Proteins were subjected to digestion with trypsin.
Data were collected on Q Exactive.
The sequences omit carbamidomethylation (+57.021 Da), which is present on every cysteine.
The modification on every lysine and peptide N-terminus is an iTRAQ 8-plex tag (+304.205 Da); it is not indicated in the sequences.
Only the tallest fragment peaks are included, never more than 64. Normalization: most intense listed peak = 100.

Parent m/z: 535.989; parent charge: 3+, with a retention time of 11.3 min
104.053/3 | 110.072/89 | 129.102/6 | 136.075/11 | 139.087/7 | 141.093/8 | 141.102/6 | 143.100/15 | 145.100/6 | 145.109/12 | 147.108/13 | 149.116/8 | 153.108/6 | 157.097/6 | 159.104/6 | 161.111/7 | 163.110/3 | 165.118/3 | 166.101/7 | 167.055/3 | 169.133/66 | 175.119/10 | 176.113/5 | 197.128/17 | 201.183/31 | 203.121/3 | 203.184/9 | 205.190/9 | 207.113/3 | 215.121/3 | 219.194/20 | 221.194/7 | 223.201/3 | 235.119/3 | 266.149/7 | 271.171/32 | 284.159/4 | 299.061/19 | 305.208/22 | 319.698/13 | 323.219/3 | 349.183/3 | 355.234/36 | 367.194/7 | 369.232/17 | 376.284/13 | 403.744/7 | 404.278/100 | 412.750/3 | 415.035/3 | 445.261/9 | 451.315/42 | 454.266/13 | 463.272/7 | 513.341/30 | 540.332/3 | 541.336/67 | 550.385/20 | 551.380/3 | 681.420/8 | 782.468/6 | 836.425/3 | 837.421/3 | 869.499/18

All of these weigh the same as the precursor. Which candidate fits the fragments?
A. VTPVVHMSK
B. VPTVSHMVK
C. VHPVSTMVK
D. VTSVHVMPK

VHPVSTMVK, labeled C.

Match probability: 99%
Interpreted peaks:
| m/z | ion |
|---|---|
| 104.053 | imm. M |
| 110.072 | imm. H |
| 169.133 | int PV-CO |
| 197.128 | int PV |
| 235.119 | int HP |
| 266.149 | int PVS-H2O |
| 271.171 | b(2)(2+) |
| 284.159 | int PVS |
| 305.208 | whole tag |
| 319.698 | b(3)(2+) |
| 369.232 | b(4)(2+) |
| 376.284 | a(1) |
| 403.744 | b(5)-H2O(2+) |
| 404.278 | b(1) |
| 412.750 | b(5)(2+) |
| 451.315 | y(1) |
| 454.266 | b(6)-H2O(2+) |
| 463.272 | b(6)(2+) |
| 513.341 | a(2) |
| 541.336 | b(2) |
| 550.385 | y(2) |
| 681.420 | y(3) |
| 782.468 | y(4) |
| 869.499 | y(5) |